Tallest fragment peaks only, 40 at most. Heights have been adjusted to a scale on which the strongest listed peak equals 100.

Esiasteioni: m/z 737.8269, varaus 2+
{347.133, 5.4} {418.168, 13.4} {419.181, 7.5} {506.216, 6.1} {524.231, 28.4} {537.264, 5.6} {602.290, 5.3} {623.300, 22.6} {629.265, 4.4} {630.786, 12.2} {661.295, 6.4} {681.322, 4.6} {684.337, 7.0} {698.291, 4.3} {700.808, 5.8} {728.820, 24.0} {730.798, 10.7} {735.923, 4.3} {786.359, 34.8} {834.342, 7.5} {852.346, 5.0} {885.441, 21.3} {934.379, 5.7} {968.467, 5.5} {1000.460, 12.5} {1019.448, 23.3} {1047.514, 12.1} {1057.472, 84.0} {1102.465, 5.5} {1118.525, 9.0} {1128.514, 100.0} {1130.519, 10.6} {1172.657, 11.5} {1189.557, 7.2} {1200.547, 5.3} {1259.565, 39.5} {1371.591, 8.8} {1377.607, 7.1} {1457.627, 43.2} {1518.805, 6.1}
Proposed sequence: NTMAGDVYVFDDK - 0.99
PTMs: none | Monoisotopic mass: 1473.6446 Da | Intensity explained: 64% | Cleavages seen: 8 of 12 | From protein: Polyketide synthase (PDIGIT_LOCUS13722, A0A9W4USX0) | Measured neutral mass: 1473.639 Da
Assigned peaks: y10 (1128.514) | y9 (1057.472) | y11 (1259.565) | y6 (786.359) | y4 (524.231) | precursor-H2O²⁺ (728.820) | y5 (623.300) | y7 (885.441) | b4 (418.168) | y8 (1000.460) | b8-H2O (834.342) | y4-H2O (506.216) | b9-NH3 (934.379) | b3 (347.133) | b8 (852.346)

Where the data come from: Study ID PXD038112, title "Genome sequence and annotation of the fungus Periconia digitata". The sample derives from Periconia digitata. The sample: strain: Y3 (CNCM I-4278); material: mycelium. Digestion was done with trypsin. Tandem mass spectra were obtained on timsTOF Pro.